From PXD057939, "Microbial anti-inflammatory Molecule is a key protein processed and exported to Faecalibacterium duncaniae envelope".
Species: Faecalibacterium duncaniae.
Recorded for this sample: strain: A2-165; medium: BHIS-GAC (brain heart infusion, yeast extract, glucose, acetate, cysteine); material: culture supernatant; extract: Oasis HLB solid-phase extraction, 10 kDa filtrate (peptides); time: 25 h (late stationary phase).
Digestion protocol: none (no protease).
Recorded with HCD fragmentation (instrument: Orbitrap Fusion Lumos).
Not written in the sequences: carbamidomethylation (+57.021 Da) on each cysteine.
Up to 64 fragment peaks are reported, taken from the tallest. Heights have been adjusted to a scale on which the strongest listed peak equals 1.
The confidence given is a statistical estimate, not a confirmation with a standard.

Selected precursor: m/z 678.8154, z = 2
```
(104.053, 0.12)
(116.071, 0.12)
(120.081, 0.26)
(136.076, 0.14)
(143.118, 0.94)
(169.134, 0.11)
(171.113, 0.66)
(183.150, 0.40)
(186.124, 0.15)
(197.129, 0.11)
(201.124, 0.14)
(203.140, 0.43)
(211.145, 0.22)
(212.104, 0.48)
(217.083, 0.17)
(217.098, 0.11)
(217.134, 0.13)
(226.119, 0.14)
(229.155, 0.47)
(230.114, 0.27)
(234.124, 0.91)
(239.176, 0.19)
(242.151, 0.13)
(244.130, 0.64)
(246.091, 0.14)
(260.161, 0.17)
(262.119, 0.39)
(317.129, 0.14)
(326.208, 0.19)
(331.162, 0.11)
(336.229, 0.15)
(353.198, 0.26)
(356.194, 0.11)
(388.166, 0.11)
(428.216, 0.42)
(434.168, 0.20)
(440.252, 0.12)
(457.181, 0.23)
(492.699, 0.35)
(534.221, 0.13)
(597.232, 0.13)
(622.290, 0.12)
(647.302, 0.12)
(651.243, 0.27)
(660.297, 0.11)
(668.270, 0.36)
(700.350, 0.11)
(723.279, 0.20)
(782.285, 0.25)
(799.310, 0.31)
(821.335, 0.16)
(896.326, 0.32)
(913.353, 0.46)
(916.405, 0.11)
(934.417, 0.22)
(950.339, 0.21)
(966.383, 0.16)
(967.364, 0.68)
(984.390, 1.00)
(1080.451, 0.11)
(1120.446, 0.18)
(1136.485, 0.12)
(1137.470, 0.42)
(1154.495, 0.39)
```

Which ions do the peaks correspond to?
984.390 b9, 143.118 internal LG-CO, 234.124 a2, 967.364 b9-NH3, 171.113 internal LG, 913.353 b8, 203.140 y2, 1137.470 b11-NH3, 1154.495 b11, 262.119 b2, 668.270 b6, 896.326 b8-NH3, 799.310 b7, 651.243 b6-NH3, 120.081 imm F, 782.285 b7-NH3, 434.168 b4, 260.161 y3, 966.383 b9-H2O, 136.076 imm Y, 246.091 internal MN, 317.129 internal AMN, 242.151 y3-H2O, 597.232 b5, 1136.485 b11-H2O, 104.053 imm M, 356.194 internal NALG, 388.166 internal AMNA, 1080.451 b10-NH3

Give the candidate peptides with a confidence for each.
1. NFGDYAMNALGIA (firm)

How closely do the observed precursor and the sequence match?
The computed m/z is 678.8163; the error is therefore -1.3 ppm.